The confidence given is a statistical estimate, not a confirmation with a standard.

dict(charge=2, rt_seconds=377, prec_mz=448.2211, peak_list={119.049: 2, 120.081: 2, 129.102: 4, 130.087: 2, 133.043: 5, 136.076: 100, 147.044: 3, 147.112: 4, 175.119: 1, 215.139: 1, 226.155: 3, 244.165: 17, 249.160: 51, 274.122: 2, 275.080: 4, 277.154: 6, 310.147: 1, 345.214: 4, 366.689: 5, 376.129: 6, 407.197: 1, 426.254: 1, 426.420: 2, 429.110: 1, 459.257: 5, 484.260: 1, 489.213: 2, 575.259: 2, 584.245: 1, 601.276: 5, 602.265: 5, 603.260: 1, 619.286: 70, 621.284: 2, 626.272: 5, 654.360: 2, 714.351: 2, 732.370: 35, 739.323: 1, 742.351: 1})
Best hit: YLC[Carbamidomethyl]NTPK 99%
PTMs: carbamidomethylation on C3
Elemental formula: C39H62N10O12S
Explained intensity: 91%
Bonds covered: 6 of 6
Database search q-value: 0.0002
Precursor neutral mass: 894.428 Da
Peak assignments: 129.102 (y1-H2O) | 130.087 (y1-NH3) | 133.043 (imm. C(cam)) | 136.076 (imm. Y) | 147.112 (y1) | 226.155 (y2-H2O) | 244.165 (y2) | 249.160 (a2) | 274.122 (internal-LC[Carbamidomethyl]) | 275.080 (internal-C[Carbamidomethyl]N) | 277.154 (b2) | 310.147 (y5++) | 345.214 (y3) | 366.689 (y6++) | 376.129 (internal-C[Carbamidomethyl]NT) | 459.257 (y4) | 489.213 (internal-LC[Carbamidomethyl]NT) | 601.276 (y5-H2O) | 602.265 (y5-NH3) | 619.286 (y5) | 732.370 (y6)

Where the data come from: Organism of origin: Scophthalmus maximus. Recorded for this sample: material: liver lipid droplets; time: 48 hours post-injection; treatment: PBS injection (control). The protein sample was treated with trypsin for digestion. Instrument used: Q Exactive HF. Fragmentation used: HCD.